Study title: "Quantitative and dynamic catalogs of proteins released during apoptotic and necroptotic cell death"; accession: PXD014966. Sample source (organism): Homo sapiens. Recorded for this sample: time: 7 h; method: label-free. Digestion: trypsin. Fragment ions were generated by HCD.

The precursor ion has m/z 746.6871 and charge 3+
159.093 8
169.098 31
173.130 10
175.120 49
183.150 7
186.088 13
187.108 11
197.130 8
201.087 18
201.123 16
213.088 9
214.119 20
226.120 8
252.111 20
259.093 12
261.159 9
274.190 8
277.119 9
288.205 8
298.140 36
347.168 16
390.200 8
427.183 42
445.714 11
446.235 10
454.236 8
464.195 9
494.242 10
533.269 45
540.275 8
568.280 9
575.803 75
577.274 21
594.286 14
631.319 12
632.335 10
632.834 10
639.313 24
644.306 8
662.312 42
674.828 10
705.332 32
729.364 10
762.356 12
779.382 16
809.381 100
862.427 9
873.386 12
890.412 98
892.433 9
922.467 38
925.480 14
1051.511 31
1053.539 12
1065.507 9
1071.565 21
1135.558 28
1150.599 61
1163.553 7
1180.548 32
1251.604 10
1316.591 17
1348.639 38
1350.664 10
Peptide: [Carbamidomethyl]-GHPDLQGQPAEEIFESVGDR
Estimated probability: 40%
Other candidates: GH[Carbamidomethyl]PDLQGQPAEEIFESVGDR, probability 30%
The doubt is over which residue is modified.
Labelled peaks for the leading candidate: 169.098: internal PA; 175.120: y1; 186.088: internal QG; 187.108: internal SV; 201.087: internal AE; 213.088: internal PD; 226.120: internal QP; 252.111: b2; 259.093: internal EE; 261.159: internal IF; 277.119: internal FE; 298.140: internal PAE; 347.168: y3; 427.183: internal PAEE; 445.714: b8++; 446.235: y4; 464.195: b4; 494.242: b9++; 533.269: y5; 577.274: b5; 594.286: b11++; 639.313: internal PDLQGQ; 644.306: y6-H2O; 662.312: y6; 674.828: y12++; 705.332: b6; 762.356: b7; 809.381: y7; 873.386: b8-NH3; 890.412: b8; 922.467: y8; 1051.511: y9; 1180.548: y10; 1251.604: y11; 1316.591: b12; 1348.639: y12